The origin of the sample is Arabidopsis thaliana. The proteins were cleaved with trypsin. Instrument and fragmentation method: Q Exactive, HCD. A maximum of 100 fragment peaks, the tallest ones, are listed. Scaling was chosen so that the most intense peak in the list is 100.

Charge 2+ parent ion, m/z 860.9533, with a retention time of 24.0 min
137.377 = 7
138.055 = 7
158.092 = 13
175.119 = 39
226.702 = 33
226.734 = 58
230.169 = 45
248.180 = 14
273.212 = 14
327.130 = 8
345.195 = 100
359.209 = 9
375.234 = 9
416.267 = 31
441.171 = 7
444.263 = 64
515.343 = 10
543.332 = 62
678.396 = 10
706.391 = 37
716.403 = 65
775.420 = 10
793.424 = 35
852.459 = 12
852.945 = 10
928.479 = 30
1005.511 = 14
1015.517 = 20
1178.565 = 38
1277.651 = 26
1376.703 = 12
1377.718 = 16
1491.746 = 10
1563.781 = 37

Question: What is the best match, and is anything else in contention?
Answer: [TMT6plex]-DVVYSPDNNLSLR
Estimated confidence: 99%

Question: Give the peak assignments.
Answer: 345.195 -> b1; 716.403 -> y6; 444.263 -> b2; 543.332 -> b3; 230.169 -> intact tag; 175.119 -> y1; 1178.565 -> y10; 706.391 -> b4; 793.424 -> b5; 416.267 -> a2; 928.479 -> y8; 1277.651 -> y11; 1015.517 -> y9; 1377.718 -> y12 M+1; 1005.511 -> b7; 158.092 -> y1-NH3; 1376.703 -> y12; 852.459 -> prec-NH3++; 515.343 -> a3; 775.420 -> b5-H2O; 678.396 -> a4; 375.234 -> y3; 327.130 -> int. PDN; 441.171 -> int. PDNN

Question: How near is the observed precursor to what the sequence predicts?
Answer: -4.3 ppm, based on a calculated m/z of 860.9570.

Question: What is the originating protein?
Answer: Probable carboxylesterase 13 (CXE13, Q9SMM9), residues 44 to 56; number of other genes with the same peptide: 1.

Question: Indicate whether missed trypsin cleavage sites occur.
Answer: None present.